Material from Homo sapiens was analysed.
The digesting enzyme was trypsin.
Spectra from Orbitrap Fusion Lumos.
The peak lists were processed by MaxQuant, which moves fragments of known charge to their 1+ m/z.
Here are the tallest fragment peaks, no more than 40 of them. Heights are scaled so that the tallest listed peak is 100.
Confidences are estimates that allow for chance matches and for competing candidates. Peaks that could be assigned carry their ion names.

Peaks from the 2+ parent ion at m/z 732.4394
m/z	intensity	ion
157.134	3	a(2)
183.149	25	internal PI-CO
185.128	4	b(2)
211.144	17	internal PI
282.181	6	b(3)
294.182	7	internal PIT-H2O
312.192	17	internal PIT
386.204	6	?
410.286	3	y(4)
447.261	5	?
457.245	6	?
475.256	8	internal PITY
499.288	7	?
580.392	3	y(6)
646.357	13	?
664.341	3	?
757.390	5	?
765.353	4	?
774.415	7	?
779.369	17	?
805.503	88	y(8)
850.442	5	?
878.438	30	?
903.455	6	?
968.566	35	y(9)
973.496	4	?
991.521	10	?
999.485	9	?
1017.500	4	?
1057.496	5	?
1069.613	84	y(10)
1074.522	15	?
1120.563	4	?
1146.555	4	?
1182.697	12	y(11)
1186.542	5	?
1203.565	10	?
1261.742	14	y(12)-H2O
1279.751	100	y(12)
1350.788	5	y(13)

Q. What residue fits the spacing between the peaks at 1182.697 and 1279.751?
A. That is a gap of 97.054, so it matches proline (P) (residue mass 97.053).

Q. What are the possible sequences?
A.
- LAPITYPQGLALAK(+8), confident